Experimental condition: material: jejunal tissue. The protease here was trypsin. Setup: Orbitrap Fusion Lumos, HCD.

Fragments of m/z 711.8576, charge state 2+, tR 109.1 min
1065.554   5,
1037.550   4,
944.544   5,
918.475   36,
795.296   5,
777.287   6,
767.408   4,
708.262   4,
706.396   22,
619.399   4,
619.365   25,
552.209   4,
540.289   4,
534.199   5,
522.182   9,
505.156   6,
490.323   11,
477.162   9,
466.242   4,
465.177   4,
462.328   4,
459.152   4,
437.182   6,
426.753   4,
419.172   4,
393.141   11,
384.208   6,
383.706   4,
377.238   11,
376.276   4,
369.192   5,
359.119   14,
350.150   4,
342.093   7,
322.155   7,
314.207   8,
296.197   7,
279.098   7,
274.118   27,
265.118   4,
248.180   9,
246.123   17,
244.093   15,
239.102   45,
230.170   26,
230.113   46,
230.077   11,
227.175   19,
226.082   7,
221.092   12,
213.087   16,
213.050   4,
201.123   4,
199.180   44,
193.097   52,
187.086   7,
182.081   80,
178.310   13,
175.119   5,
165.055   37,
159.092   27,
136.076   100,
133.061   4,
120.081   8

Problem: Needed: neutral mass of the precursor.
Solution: Take the m/z, subtract 1.00728, multiply what remains by 2, and you get 1421.701 Da.

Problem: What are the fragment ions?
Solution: y1 +N = 133.061, y2 +P = 230.113, b1 +[+229.1629]-F = 377.238, b2 +L = 490.323, b3 +E = 619.365, b4 +S = 706.396, b6 +PD = 918.475, b7 +F = 1065.554, y2-NH3 = 213.087, a2 = 462.328, a7 = 1037.550, immonium F = 120.081, whole tag = 230.170

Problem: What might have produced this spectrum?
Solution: [+229.1629]-FLESPDFQPN 99%

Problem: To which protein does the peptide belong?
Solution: Serine/threonine-protein phosphatase 2A 56 kDa regulatory subunit gamma isoform (Ppp2r5c, Q60996), residues 144 to 153 (shared; other genes: 1).

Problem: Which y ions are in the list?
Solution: y1 and y2.